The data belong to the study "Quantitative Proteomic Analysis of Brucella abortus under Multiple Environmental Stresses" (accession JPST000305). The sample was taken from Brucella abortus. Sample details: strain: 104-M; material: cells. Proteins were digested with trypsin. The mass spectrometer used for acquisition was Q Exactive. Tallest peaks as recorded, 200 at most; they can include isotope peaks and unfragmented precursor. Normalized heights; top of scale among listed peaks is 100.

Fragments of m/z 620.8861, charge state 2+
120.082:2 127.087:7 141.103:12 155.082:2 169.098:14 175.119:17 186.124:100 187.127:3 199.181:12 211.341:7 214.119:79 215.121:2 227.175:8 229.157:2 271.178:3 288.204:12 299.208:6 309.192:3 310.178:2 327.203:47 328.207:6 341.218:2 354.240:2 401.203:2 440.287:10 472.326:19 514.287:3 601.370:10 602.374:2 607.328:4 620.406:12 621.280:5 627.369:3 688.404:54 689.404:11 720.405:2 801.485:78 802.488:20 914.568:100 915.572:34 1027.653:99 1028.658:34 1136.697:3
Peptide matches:
1. NVILLSEALIR [confident]
Precursor error: +2.1 ppm; Share of listed intensity explained: 90%; Cleavages seen: 8 of 10; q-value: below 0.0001; From protein: Endonuclease III (nth, Q57FL0); Position in protein: 115-125; Neutral mass: 1239.758 Da
Explained peaks: 175.119: y1, 186.124: a2, 187.127: a2 13C, 199.181: internal IL-CO, 214.119: b2, 215.121: b2 13C, 227.175: internal IL, 271.178: y2-NH3, 288.204: y2, 299.208: a3, 309.192: b3-H2O, 310.178: b3-NH3, 327.203: b3, 328.207: b3 13C, 401.203: internal LSEA, 440.287: b4, 472.326: y4, 601.370: y5, 602.374: y5 13C, 688.404: y6, 689.404: y6 13C, 801.485: y7, 802.488: y7 13C, 914.568: y8, 915.572: y8 13C, 1027.653: y9, 1028.658: y9 13C